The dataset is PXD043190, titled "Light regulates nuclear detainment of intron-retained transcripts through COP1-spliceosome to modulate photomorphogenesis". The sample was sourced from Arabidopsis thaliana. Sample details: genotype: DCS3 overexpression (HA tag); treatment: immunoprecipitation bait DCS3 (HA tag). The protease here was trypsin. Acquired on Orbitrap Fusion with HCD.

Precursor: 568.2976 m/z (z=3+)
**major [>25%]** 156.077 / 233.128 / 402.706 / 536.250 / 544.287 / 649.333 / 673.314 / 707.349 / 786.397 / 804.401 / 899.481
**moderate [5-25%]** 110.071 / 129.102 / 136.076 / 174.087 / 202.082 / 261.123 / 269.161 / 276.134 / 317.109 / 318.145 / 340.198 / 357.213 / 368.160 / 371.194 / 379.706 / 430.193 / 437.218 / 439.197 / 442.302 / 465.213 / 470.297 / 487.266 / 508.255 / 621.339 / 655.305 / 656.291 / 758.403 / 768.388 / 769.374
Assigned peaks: 156.077 [y(1)], 269.161 [y(2)], 340.198 [y(3)], 487.266 [y(4)], 544.287 [y(5)], 707.349 [y(6)], 804.401 [y(7)], 402.706 [y(7)++], 202.082 [b(2)], 317.109 [b(3)], 430.193 [b(4)], 673.314 [b(6)], 786.397 [b(7)], 899.481 [b(8)], 655.305 [b(6)-H2O], 656.291 [b(6)-NH3], 768.388 [b(7)-H2O], 769.374 [b(7)-NH3], 174.087 [a(2)], 758.403 [a(7)], 233.128 [internal PY-CO], 261.123 [internal PY], 276.134 [internal GFA], 318.145 [internal PYG], 357.213 [internal DLK], 368.160 [internal YGF], 439.197 [internal YGFA], 465.213 [internal PYGF], 470.297 [internal LKDI], 536.250 [internal PYGFA], 649.333 [internal PYGFAI], 110.071 [imm(H)], 136.076 [imm(Y)]
Interpretation: NSDLKDILPYGFAIH
Probability correct: 99%
Other possibilities: nothing close
PTMs: none
Precursor mass error: -1.0 ppm
Matched intensity: 92%
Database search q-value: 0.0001
Measured neutral mass: 1701.871 Da
Order not shown by the fragments: N1-S2, K5-D6